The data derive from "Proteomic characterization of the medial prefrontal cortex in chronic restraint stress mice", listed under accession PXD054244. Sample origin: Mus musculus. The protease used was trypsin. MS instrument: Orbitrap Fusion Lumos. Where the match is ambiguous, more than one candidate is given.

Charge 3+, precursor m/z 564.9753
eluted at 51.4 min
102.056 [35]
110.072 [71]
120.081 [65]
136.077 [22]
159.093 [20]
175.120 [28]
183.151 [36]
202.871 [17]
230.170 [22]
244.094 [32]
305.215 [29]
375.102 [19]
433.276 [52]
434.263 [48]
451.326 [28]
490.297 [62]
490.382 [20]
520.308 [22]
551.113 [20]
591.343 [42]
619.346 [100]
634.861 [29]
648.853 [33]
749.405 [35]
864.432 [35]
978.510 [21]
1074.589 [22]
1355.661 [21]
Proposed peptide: (+304.21)-QGEPLDQFLWR
Probability correct: 99%
Lower-ranked matches: none close
Modified residues: a TMTpro tag on the N-terminus | Formula: C72[13C]7H118N18[15N]2O21 | Monoisotopic mass: 1691.8956 Da | Precursor mass error: +5.0 ppm | Neutral mass: 1691.904 Da | Residues the ladder does not order: P4-L5, Q7-W10
Ion assignments: 102.056 Imm-E, 120.081 Imm-F, 159.093 Imm-W, 175.120 y1, 244.094 internal DQ, 305.215 whole tag, 433.276 b1, 490.297 b2, 591.343 a3, 619.346 b3, 749.405 y5, 864.432 y6, 1074.589 y8